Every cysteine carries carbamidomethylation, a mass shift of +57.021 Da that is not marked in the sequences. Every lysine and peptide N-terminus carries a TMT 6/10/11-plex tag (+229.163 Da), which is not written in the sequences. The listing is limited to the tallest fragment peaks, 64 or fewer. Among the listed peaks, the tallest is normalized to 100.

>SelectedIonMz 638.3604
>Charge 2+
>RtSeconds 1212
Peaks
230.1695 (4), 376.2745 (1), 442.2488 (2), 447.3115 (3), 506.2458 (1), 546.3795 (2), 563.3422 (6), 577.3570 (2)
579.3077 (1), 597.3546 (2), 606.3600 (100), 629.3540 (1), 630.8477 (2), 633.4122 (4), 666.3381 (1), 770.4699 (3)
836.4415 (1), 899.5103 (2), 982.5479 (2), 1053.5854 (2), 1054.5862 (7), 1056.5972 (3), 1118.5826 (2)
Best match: M(+15.99)EHSVAK
Estimated confidence: fairly confident, 90%
Elemental formula: C49[13C]8H96N12[15N]2O16S
Precursor error: +0.3 ppm
Explained intensity: 82%
Bond coverage: 6 of 6
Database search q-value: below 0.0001
Neutral mass: 1274.706 Da
Stretches of unproven order: none
Labelled peaks:
- 376.2745: y1
- 447.3115: y2
- 546.3795: y3
- 633.4122: y4
- 770.4699: y5
- 899.5103: y6
- 506.2458: b2
- 442.2488: b2-CH4SO
- 579.3077: b3-CH4SO
- 666.3381: b4-CH4SO
- 836.4415: b6-CH4SO
- 606.3600: precursor-CH4SO++
- 629.3540: precursor-H2O++
- 230.1695: tag ion

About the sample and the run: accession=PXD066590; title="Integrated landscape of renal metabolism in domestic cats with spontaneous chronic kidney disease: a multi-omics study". The sample was obtained from Felis catus. Proteins were digested with trypsin. The instrument was Orbitrap Fusion Lumos.